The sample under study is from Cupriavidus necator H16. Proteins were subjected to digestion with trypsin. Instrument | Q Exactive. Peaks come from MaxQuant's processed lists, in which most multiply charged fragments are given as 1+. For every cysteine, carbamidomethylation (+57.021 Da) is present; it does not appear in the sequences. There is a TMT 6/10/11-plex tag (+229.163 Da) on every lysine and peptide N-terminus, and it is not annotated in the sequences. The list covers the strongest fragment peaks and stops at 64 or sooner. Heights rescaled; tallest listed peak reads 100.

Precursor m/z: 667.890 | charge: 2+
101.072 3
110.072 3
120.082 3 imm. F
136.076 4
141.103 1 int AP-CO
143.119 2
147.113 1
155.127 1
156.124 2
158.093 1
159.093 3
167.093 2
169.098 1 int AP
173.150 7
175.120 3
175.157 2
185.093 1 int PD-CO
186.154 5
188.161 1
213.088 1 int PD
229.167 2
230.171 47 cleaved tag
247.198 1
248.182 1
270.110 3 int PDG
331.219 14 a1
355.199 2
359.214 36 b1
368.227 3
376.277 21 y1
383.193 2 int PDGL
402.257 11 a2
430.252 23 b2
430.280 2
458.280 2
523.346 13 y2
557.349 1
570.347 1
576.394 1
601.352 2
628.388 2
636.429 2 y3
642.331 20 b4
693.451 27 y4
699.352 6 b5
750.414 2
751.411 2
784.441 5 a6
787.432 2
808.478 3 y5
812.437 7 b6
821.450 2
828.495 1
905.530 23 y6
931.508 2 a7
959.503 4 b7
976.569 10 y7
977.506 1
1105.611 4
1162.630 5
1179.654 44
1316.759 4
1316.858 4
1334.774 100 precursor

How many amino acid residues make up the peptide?
8 amino acid residues.

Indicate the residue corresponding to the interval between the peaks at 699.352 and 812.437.
The gap amounts to 113.085; the matching residue is leucine or isoleucine (L/I) at residue mass 113.084.

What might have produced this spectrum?
EAPDGLFK (0.99)

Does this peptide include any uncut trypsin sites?
None.